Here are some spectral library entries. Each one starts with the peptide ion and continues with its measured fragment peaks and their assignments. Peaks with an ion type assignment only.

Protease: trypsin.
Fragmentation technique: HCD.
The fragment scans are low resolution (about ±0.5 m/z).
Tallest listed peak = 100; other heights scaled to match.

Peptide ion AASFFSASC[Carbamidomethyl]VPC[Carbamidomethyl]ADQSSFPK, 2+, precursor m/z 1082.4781
[
(212.13,10%) b3-H2O
(230.05,14%) b3
(244.16,20%) y2
(349.15,5%) a4
(359.05,9%) b4-H2O
(391.21,6%) y3
(461.10,9%) y4-NH3
(478.26,8%) y4
(496.22,6%) a5
(565.22,15%) y5
(593.10,7%) b6-H2O
(664.20,5%) b7-H2O
(675.22,5%) y6-H2O
(676.27,9%) y6-NH3
(693.31,18%) y6
(694.23,4%) y6 iso1
(751.29,4%) b8-H2O
(808.36,8%) y7
(879.38,6%) y8
(1119.35,5%) y10-NH3
(1136.44,100%) y10
(1137.43,46%) y10 iso1
(1235.47,14%) y11
(1236.49,6%) y11 iso1
(1395.52,8%) y12
(1482.56,13%) y13
(1483.54,6%) y13 iso1
(1553.48,5%) y14
(1640.58,7%) y15
]
Est. probability: 0.99

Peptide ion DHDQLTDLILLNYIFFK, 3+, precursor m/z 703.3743
[
(147.15,31%) y1
(413.07,24%) b7++
(441.17,20%) y3
(496.08,27%) b4
(526.15,30%) b9++
(554.21,36%) y4
(717.32,21%) y5
(807.42,24%) y13++
(825.29,100%) b7
(831.47,17%) y6
(920.36,17%) b8-H2O
(938.26,34%) b8
(939.35,25%) b8 iso1
]
Est. probability: 0.99